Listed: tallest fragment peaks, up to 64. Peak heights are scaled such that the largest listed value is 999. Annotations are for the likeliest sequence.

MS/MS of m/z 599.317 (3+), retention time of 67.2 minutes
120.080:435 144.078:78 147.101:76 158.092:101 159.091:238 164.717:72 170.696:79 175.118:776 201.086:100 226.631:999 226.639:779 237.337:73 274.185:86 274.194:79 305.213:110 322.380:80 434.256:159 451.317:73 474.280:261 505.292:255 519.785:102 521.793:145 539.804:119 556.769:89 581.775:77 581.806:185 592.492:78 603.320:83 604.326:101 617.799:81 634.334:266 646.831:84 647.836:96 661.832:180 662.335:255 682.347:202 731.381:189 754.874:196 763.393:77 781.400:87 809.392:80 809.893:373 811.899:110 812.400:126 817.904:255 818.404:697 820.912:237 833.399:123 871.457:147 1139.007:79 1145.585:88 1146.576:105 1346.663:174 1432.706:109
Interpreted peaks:
120.080: imm F
158.092: y1-NH3
159.091: imm W
175.118: y1
305.213: whole tag
434.256: b1
474.280: y3
505.292: b2
581.806: y8(2+)
603.320: y4
634.334: b3
661.832: b8(2+)
662.335: b8(2+) iso1
731.381: y5
754.874: b9(2+)
763.393: b4-H2O
781.400: b4
1145.585: y8-NH3
1146.576: y8-NH3 iso1
Best match: [TMTpro]-EAEFQRQEWIR
Estimated confidence: 0.99
Mods: a TMTpro tag on the N-terminus; Cleavages seen: 9 of 10; Precursor neutral mass: 1794.929 Da; Order not shown by the fragments: Q5-R6

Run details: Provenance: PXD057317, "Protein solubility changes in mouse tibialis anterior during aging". Sample from Mus musculus. Sample details: material: tibialis anterior muscle; fraction: 54. The sample was digested using trypsin. Measured on Orbitrap Exploris 480 (HCD).